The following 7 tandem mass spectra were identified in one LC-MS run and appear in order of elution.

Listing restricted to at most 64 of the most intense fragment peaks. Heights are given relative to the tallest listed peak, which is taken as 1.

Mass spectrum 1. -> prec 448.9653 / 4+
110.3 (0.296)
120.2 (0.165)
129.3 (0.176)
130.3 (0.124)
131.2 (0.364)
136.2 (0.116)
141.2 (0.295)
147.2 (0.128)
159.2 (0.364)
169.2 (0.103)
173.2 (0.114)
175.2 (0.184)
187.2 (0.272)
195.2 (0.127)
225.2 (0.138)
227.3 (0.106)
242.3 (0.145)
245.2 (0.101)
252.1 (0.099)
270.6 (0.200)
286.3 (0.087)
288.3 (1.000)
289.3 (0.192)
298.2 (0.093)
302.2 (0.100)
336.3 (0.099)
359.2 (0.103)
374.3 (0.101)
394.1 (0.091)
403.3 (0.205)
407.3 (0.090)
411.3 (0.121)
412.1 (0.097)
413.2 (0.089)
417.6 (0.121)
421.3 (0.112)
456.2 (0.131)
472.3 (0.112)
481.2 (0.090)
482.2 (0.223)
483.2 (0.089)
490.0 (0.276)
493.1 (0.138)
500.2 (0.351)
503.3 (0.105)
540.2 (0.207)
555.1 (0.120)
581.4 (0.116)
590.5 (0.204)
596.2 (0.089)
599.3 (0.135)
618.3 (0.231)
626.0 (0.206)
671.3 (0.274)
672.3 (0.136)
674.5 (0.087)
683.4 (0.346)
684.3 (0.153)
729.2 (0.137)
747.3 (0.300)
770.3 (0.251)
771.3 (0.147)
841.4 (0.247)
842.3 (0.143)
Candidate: LQGEDASNHAVMHDLR
Match confidence: 99%
Modified residues: none | Molecular formula: C73H117N25O26S | Theoretical neutral mass: 1791.8322 Da | Cleavages seen: 10 of 15 | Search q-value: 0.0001
Identified fragments: y(2) 288.3 | y(3) 403.3 | y(4) 540.2 | y(5) 671.3 | y(5)(2+) 336.3 | y(6) 770.3 | y(7) 841.4 | y(7)(2+) 421.3 | y(8)(2+) 490.0 | y(10)(2+) 590.5 | y(11)(2+) 626.0 | y(12)(2+) 683.4 | b(6)-H2O 596.2 | y(5) M+1 672.3 | y(6) M+1 771.3 | y(7) M+1 842.3

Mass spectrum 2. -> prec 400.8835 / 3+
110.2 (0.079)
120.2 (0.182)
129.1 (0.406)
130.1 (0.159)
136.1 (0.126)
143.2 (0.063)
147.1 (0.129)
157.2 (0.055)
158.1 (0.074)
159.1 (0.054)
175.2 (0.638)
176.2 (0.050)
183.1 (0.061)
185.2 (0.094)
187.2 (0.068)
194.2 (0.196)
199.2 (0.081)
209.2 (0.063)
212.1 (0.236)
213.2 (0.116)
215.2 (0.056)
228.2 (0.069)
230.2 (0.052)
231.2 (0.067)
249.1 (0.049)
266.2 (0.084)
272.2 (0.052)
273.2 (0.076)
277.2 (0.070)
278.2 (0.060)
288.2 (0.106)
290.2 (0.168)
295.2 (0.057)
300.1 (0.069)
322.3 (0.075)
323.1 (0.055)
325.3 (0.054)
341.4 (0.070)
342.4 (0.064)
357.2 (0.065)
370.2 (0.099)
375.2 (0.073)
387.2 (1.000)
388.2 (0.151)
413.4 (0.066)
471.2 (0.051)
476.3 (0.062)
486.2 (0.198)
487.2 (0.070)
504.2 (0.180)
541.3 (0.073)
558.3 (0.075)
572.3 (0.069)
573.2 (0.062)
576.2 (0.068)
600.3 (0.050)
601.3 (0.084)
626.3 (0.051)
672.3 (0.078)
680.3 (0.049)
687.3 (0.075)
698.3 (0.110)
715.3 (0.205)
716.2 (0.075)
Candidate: KVFEPNVPDR
Match confidence: 99%
Modified residues: none | Molecular formula: C54H85N15O16 | Theoretical neutral mass: 1199.6299 Da | Cleavages seen: 8 of 9 | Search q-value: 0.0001
Identified fragments: y(1) 175.2 | y(2) 290.2 | y(3) 387.2 | y(3)(2+) 194.2 | y(4) 486.2 | y(5) 600.3 | b(2) 228.2 | b(3) 375.2 | b(4) 504.2 | b(5) 601.3 | b(6) 715.3 | y(1)-NH3 158.1 | y(2)-H2O 272.2 | y(3)-NH3 370.2 | imm(F) 120.2 | y(3) M+1 388.2 | b(6) M+1 716.2

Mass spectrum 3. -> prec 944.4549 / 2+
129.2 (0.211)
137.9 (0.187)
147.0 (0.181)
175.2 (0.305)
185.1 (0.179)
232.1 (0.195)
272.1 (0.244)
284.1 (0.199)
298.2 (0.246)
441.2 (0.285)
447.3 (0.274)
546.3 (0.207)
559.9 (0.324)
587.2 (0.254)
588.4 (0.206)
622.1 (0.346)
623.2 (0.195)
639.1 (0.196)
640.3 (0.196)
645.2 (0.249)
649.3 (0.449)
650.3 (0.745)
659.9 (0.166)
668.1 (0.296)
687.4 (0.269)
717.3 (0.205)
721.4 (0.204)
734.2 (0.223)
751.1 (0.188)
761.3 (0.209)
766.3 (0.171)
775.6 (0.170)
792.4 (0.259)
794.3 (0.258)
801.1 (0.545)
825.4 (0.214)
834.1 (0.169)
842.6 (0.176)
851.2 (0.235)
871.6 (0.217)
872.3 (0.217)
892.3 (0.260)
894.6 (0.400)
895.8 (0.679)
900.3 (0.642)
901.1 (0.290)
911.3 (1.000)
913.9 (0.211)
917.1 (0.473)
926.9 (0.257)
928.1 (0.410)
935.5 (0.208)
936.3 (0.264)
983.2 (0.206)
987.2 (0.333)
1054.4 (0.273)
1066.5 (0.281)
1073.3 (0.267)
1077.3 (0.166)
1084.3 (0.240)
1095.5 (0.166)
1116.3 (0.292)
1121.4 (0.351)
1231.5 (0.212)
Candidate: ADTPSSVDQSPSAVVGGTGR
Match confidence: 90%
Modified residues: none | Molecular formula: C76H126N24O32 | Theoretical neutral mass: 1886.8970 Da | Cleavages seen: 9 of 19 | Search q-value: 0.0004
Identified fragments: y(1) 175.2 | y(2) 232.1 | y(5) 447.3 | y(6) 546.3 | y(7) 645.2 | y(10) 900.3 | y(11) 987.2 | y(17)(2+) 801.1 | y(18)(2+) 851.2 | b(7)-H2O 640.3 | prec-H2O(2+) 935.5

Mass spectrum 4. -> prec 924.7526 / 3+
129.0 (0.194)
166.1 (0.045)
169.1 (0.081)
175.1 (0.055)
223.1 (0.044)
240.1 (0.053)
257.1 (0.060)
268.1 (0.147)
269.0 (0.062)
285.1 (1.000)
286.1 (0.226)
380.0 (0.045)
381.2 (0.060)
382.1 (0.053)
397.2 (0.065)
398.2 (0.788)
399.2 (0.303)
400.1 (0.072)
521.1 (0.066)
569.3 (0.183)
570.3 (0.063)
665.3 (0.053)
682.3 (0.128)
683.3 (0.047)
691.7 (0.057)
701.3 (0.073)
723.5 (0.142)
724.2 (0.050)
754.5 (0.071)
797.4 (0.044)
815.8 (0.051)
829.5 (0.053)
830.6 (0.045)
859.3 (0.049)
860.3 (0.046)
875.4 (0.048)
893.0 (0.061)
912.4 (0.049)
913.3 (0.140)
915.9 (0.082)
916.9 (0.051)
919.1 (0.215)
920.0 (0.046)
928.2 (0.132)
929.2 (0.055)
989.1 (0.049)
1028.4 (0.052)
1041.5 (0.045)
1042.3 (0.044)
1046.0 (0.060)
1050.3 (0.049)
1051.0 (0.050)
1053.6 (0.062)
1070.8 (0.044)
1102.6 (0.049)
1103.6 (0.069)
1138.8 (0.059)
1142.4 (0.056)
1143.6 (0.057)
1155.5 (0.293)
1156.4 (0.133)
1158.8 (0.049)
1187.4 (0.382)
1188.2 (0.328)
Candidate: KQEATDRPDGGMDNDDDDDIPLLAR
Match confidence: 99%
Modified residues: none | Molecular formula: C111H178N34O47S | Theoretical neutral mass: 2771.2304 Da | Cleavages seen: 9 of 24 | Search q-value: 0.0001
Identified fragments: y(1) 175.1 | y(5) 569.3 | y(5)(2+) 285.1 | y(6) 682.3 | y(7) 797.4 | y(8) 912.4 | b(2) 257.1 | b(2)(2+) 129.0 | b(11) 1155.5 | b(13)(2+) 701.3 | b(15)(2+) 815.8 | b(19)(2+) 1046.0 | b(20)(2+) 1102.6 | b(2)-NH3 240.1 | prec-H2O(3+) 919.1 | y(5) M+1 570.3 | y(6) M+1 683.3 | b(11) M+1 1156.4

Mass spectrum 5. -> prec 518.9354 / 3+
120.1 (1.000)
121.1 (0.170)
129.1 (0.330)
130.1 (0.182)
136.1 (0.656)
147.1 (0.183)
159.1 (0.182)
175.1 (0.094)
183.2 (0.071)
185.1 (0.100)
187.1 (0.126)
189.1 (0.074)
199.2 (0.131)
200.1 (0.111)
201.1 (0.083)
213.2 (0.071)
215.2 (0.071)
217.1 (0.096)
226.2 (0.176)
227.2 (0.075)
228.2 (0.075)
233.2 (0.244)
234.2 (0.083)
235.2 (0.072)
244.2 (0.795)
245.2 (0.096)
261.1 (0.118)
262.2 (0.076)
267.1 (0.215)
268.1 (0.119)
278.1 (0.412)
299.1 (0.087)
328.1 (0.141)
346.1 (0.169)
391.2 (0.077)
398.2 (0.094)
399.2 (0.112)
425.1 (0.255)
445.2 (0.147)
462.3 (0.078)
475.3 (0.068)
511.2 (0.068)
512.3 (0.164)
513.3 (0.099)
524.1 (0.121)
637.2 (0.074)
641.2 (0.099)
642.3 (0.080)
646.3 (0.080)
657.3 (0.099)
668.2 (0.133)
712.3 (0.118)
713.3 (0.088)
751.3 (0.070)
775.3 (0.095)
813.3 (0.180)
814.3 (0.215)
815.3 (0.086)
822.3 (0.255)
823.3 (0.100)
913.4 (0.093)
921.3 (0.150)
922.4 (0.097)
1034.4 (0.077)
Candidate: YNLVANIVHDGDPK
Match confidence: 90%
Modified residues: none | Molecular formula: C69H107N19O22 | Theoretical neutral mass: 1553.7838 Da | Cleavages seen: 5 of 13 | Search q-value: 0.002
Identified fragments: y(1) 147.1 | y(2) 244.2 | y(6) 668.2 | b(2) 278.1 | b(3) 391.2 | y(1)-H2O 129.1 | y(2)-H2O 226.2 | y(4)-H2O 398.2 | y(4)-NH3 399.2 | b(2)-NH3 261.1 | b(6)-H2O 657.3 | a(4) 462.3 | imm(Y) 136.1

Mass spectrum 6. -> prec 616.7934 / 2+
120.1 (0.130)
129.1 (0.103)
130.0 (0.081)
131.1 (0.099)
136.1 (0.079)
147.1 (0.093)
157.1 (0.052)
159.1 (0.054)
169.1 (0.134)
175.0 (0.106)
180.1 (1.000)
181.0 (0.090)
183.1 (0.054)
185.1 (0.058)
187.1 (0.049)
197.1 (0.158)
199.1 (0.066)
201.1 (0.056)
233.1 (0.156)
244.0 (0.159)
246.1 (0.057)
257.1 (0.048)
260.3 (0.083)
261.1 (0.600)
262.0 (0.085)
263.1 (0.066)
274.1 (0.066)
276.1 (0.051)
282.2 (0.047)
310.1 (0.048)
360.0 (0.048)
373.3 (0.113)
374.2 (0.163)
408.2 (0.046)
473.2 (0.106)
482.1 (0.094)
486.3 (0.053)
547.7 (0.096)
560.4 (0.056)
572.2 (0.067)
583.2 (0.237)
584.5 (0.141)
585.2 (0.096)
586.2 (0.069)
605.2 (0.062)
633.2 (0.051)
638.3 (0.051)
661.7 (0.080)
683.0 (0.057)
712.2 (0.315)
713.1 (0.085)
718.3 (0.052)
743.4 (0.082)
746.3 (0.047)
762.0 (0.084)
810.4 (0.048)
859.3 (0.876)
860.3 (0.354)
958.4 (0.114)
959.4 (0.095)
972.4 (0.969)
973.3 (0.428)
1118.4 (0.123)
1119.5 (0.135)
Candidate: LM[Oxidation]IFETFC[Carbamidomethyl]R
Match confidence: 99%
Modified residues: oxidation on M2 and carbamidomethylation on C8 | Molecular formula: C55H85N13O15S2 | Theoretical neutral mass: 1231.5730 Da | Cleavages seen: 7 of 8 | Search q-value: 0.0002
Identified fragments: y(1) 175.0 | y(3) 482.1 | y(4) 583.2 | y(5) 712.2 | y(6) 859.3 | y(7) 972.4 | y(8) 1119.5 | y(8)(2+) 560.4 | b(2) 261.1 | b(3) 374.2 | y(1)-H2O 157.1 | b(2)-NH3 244.0 | b(5)-NH3 633.2 | a(2) 233.1 | imm(F) 120.1 | y(5) M+1 713.1 | y(6) M+1 860.3 | y(7) M+1 973.3

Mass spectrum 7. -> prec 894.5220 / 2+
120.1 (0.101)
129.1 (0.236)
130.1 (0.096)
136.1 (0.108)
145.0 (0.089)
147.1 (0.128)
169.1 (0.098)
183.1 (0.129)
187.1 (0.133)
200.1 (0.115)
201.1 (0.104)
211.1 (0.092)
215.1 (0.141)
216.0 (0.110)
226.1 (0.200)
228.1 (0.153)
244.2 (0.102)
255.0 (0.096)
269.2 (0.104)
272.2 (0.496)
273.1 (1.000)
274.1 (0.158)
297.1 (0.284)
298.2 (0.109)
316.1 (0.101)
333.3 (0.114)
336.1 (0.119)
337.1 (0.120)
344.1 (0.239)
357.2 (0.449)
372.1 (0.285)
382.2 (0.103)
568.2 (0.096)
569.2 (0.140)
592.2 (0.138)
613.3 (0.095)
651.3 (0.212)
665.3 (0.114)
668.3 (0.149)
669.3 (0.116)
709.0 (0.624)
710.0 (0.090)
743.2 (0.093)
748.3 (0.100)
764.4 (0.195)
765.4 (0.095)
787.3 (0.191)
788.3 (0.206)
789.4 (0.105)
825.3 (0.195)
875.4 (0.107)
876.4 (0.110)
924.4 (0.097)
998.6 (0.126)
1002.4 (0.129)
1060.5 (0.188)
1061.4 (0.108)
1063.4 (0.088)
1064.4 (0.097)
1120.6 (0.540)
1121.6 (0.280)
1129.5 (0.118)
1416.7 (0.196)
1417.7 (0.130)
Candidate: SGQVPAGAPVVGVQAIPLK
Match confidence: 98%
Modified residues: none | Molecular formula: C81H138N22O23 | Theoretical neutral mass: 1787.0305 Da | Cleavages seen: 7 of 18 | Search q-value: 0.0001
Identified fragments: y(1) 147.1 | y(3) 357.2 | y(9) 924.4 | y(11) 1120.6 | y(15) 1416.7 | y(15)(2+) 709.0 | b(2) 145.0 | b(3) 273.1 | b(4) 372.1 | b(8) 668.3 | y(1)-H2O 129.1 | b(3)-H2O 255.0 | b(9)-NH3 748.3 | a(4) 344.1 | a(7) 569.2 | y(6)-H2O or b(8)-NH3 651.3 | y(11) M+1 1121.6 | y(15) M+1 1417.7

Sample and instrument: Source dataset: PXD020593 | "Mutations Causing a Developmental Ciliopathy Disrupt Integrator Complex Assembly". Species listed for the study: Drosophila melanogaster and Homo sapiens. The sample: strain: S2. The proteins underwent trypsin digestion. Tandem mass spectra were obtained on Orbitrap Fusion. Fragment tolerance: 0.5 m/z.